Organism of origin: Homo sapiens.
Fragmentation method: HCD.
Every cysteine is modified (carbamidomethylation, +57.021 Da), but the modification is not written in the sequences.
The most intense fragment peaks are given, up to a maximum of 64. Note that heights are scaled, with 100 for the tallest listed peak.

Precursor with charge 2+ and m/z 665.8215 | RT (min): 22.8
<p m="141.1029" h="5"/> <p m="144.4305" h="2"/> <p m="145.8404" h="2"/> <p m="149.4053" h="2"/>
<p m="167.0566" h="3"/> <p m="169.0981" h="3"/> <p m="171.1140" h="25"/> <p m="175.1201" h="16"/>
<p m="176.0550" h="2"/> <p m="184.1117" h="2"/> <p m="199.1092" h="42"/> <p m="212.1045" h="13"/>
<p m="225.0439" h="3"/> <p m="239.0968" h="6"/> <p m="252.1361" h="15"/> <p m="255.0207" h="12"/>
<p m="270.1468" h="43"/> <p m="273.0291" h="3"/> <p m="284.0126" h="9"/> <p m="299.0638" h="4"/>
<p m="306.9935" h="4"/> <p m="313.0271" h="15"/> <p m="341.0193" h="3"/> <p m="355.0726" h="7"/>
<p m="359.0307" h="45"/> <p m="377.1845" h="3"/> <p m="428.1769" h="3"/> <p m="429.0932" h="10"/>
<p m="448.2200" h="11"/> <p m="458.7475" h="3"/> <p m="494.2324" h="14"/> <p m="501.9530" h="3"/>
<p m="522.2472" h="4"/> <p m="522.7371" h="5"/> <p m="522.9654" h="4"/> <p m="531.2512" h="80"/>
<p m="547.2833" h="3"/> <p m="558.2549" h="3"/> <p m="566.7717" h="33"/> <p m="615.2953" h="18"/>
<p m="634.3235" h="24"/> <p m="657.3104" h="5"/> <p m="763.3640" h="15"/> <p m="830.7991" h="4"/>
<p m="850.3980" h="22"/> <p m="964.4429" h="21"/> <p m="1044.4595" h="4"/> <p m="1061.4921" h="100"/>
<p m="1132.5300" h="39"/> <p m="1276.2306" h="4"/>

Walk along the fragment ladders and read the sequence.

The precursor appears at m/z 665.8215 with charge 2+; its neutral mass is 1329.628 Da.

Here is the y series, read from the C-terminus and starting from water plus a proton (19.018):
y1 175.1201: +156.1023 = R
y3 377.1845: +202.0644 = a gap (could be A + M, or D + S, in either order)
y4 448.2200: +71.0355 = A
y5 547.2833: +99.0633 = V
y6 634.3235: +87.0402 = S
y7 763.3640: +129.0405 = E
y8 850.3980: +87.0340 = S
y9 964.4429: +114.0449 = N
y10 1061.4921: +97.0492 = P
y11 1132.5300: +71.0379 = A
Step from the last y ion to MH+: 198.11 = a gap (could be P + T, in either order)

b ladder (N-terminus first), start = proton (1.007):
b2 199.1092: +198.1019 = a gap (could be P + T, in either order)
b3 270.1468: +71.0376 = A

Putting the steps together: [198.1019]APNSESVA[202.0644]R. This is not a full sequence.

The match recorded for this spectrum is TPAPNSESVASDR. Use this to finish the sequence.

198.1019: TP, 198.100 by calculation
202.0644: SD, 202.059 by calculation
Total: 1329.616 Da calculated, 1329.628 Da from the precursor.

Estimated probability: 99%
Peak labels: int PA-CO at 141.1029; int PA at 169.0981; a2 at 171.1140; y1 at 175.1201; b2 at 199.1092; int PN at 212.1045; b3-H2O at 252.1361; b3 at 270.1468; y3 at 377.1845; y4 at 448.2200; y10-H2O²⁺ at 522.2472; y10-NH3²⁺ at 522.7371; y10²⁺ at 531.2512; y5 at 547.2833; y11-NH3²⁺ at 558.2549; y11²⁺ at 566.7717; y12²⁺ at 615.2953; y6 at 634.3235; precursor-NH3²⁺ at 657.3104; y7 at 763.3640; y8 at 850.3980; y9 at 964.4429; y10-NH3 at 1044.4595; y10 at 1061.4921; y11 at 1132.5300